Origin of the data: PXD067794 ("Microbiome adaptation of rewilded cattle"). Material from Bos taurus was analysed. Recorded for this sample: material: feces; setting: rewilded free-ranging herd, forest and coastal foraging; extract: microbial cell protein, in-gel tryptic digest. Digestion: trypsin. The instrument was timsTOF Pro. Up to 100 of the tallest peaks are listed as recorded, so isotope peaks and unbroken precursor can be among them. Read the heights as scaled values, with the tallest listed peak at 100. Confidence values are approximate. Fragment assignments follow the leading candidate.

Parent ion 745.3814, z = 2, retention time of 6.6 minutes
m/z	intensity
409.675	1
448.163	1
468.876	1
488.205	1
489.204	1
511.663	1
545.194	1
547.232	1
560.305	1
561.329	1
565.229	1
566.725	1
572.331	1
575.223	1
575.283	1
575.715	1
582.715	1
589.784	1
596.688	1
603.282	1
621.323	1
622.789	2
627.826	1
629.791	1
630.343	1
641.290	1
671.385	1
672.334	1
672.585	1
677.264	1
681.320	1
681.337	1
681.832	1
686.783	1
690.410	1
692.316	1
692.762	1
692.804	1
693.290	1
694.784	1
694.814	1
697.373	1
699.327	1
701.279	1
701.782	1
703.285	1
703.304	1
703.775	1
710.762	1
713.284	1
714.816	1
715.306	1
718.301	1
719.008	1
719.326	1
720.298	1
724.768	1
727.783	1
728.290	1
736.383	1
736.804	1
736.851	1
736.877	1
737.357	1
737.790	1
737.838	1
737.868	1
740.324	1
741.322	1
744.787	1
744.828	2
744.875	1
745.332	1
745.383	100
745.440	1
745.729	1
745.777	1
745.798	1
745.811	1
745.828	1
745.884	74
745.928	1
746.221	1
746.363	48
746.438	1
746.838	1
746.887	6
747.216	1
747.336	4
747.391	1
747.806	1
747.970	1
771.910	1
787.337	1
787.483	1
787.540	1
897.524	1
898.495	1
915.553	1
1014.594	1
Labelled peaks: 560.305 y4+, 787.483 y6+ +VK, 915.553 y7+ +Q, 1014.594 y8+ +V, 572.331 y9++ +E, 575.223 b6+, 703.285 b7+ +Q, 672.334 b12++, 671.385 y5-NH3+, 897.524 y7-H2O+, 898.495 y7-NH3+, 621.323 y10-NH3++, 547.232 a6+, 736.383 precursor-H2O++, 745.383 precursor++
First choice: SGSDEVQVKQERK
Confidence: highly likely
Modified residues: none
Calculated monoisotopic mass: 1488.7532 Da
Backbone bonds with an ion: 6 of 12
Protein match: Complement C3 (C3, Q2UVX4)
Species: Bos taurus
Neutral mass: 1488.748 Da
Residues whose order the peaks leave open: S1-D4, V8-K9, Q10-R12